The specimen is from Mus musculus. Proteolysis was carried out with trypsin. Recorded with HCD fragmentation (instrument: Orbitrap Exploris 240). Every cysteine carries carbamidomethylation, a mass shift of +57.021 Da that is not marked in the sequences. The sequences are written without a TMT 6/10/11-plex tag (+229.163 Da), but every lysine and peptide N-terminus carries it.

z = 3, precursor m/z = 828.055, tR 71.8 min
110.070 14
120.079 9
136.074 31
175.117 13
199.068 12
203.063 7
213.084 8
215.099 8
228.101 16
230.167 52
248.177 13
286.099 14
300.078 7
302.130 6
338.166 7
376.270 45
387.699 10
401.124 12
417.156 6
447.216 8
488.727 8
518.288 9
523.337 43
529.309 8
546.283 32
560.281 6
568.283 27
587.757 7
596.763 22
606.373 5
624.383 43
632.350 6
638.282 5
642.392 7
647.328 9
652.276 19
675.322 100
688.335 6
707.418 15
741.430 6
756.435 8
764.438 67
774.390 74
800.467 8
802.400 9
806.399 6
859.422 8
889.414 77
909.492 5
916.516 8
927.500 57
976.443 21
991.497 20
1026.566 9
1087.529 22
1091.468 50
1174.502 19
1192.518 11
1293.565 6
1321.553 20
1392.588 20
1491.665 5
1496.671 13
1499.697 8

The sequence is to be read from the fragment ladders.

Neutral mass 2481.143 Da (precursor m/z 828.055, 3+).

Start at 19.018 (water plus a proton) and follow the y series from the C-terminus:
y1 376.270: +357.252 = K(+229.16)
y2 523.337: +147.067 = F
y3 624.383: +101.046 = T
y ion 991.497: +367.114 = residues not identified by this step
What is left from the last y ion to MH+: 1490.65 = residues not identified by this step

b ladder, starting at 1.007 for a proton, read from the N-terminus:
b2 447.216: +446.209 = a mass that would fit C(+57.02) + G, after taking off the terminal +229.16
b3 546.283: +99.067 = V
b4 675.322: +129.039 = E
b5 774.390: +99.068 = V
b6 889.414: +115.024 = D
b7 976.443: +87.029 = S
b8 1091.468: +115.025 = D
b9 1192.518: +101.050 = T
b10 1321.553: +129.035 = E
b11 1392.588: +71.035 = A
b12 1491.665: +99.077 = V

What the steps support is <gap 446.209>VEVDSDTEAV<gap 367.114>TFK; they leave the rest open.

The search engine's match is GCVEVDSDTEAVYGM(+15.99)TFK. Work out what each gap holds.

- (+229.16)-GC(+57.02): calculated 446.215, observed 446.209
- YGM(+15.99): calculated 367.120, observed 367.114
Whole peptide: calculated 2481.181 Da, measured 2481.143.

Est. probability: 99%
Assignments: F immonium 120.08 | Y immonium 136.07 | DS internal 203.06 | VD internal 215.10 | cleaved tag 230.17 | VDS internal 302.13 | y1 376.27 | VDSD internal 417.16 | b2 447.22 | a3 518.29 | y2 523.34 | b3 546.28 | y3-H2O 606.37 | y3 624.38 | a4 647.33 | b4 675.32 | y4-CH4SO 707.42 | y5-CH4SO 764.44 | b5 774.39 | b6 889.41 | y6-CH4SO 927.50 | b7 976.44 | y6 991.50 | y7-CH4SO 1026.57 | b8 1091.47 | b9-H2O 1174.50 | b9 1192.52 | a10 1293.57 | b10 1321.55 | b11 1392.59 | b12 1491.67